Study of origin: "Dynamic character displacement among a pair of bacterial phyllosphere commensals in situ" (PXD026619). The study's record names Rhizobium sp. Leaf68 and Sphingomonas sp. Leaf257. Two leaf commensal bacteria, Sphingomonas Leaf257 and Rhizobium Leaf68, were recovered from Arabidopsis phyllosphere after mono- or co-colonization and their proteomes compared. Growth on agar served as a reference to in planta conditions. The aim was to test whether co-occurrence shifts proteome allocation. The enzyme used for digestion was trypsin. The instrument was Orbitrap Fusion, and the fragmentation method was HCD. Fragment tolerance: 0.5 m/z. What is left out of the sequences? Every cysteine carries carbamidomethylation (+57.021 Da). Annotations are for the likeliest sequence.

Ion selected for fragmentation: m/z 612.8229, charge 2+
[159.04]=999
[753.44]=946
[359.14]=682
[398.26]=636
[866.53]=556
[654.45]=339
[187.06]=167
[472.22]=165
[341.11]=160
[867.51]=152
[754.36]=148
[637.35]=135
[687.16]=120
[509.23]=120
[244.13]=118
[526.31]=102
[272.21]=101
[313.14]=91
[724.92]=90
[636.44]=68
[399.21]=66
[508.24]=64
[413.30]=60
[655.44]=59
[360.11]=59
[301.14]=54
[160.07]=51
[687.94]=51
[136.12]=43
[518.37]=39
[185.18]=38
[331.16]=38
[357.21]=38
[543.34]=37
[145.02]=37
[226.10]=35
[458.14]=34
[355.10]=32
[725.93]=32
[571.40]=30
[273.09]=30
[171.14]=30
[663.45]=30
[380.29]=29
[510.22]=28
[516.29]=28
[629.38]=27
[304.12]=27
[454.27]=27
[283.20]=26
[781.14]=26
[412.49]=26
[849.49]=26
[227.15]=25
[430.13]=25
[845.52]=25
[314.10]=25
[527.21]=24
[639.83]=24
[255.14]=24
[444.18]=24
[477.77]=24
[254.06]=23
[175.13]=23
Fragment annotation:
- y2, 244.13
- y3, 301.14
- y4, 398.26
- y5, 526.31
- y6, 654.45
- y7, 753.44
- y8, 866.53
- b3, 359.14
- b4, 472.22
- b5, 571.40
- y3-H2O, 283.20
- y4-H2O, 380.29
- y5-NH3, 509.23
- y6-NH3, 637.35
- y8-NH3, 849.49
- b3-H2O, 341.11
- b4-H2O, 454.27
- a2, 145.02
- a3, 331.16
- a4, 444.18
- a5, 543.34
- immonium W, 159.04
- b3 iso1, 360.11
- y4 iso1, 399.21
- y5-NH3 iso1, 510.22
- y5 iso1, 527.21
- y6 iso1, 655.44
- y7 iso1, 754.36
- y8 iso1, 867.51
Best hit: DGWIVQQPGPK, probability 99%
PTMs: none
Formula: C56H85N15O16
Calculated monoisotopic mass: 1223.6299 Da
Precursor mass error: +1.1 ppm
Matched intensity: 78%
Bonds covered: 7 of 10
Residues whose order the peaks leave open: D1-W3, P10-K11